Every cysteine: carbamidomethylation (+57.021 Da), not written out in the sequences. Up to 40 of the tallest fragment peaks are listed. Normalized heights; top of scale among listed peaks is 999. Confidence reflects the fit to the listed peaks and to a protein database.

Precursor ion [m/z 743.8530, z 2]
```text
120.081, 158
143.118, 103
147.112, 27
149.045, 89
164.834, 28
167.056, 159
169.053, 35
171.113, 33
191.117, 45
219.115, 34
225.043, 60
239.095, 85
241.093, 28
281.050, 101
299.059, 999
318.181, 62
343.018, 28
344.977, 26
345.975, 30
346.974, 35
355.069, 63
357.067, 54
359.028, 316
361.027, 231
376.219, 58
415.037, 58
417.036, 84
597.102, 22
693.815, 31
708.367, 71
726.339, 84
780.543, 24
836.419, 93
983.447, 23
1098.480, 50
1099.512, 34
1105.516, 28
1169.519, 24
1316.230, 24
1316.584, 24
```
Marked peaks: y1 +K at 147.112, y3 +TQ at 376.219, y6 +GFQ at 708.367, y8 +GA at 836.419, y10 +DM(+15.99) at 1098.480, y11 +A at 1169.519, y12 +F at 1316.584, b2 +AV at 171.113, b3 +F at 318.181, b10 at 983.447, a2 at 143.118, imm F at 120.081
Candidates: {"AVFADM(+15.99)GAGFQTQK": 0.99}
PTMs: oxidation on M6 | Formula: C65H99N17O21S | Precursor mass error: -0.5 ppm | Matched intensity: 20% | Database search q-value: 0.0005 | Neutral mass: 1485.691 Da | Stretches of unproven order: A1-V2, D5-M6, G7-A8, G9-F10, T12-Q13

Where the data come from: The biological source of the sample is Flavobacterium johnsoniae. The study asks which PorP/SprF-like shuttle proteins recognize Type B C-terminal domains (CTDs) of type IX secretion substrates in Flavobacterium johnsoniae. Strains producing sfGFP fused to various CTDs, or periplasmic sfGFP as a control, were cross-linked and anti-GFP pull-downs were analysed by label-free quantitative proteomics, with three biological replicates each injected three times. Conditions of this sample: strain: CJ1827 (streptomycin-resistant derivative of ATCC 17061); material: cell lysate; medium: Casitone Yeast Extract (CYE); extract: anti-GFP co-immunoprecipitation after DSSO cross-linking. Digestion of the proteins employed trypsin. Spectrometer: Q Exactive Plus. The software merged each recognised isotope cluster into one peak at charge 1.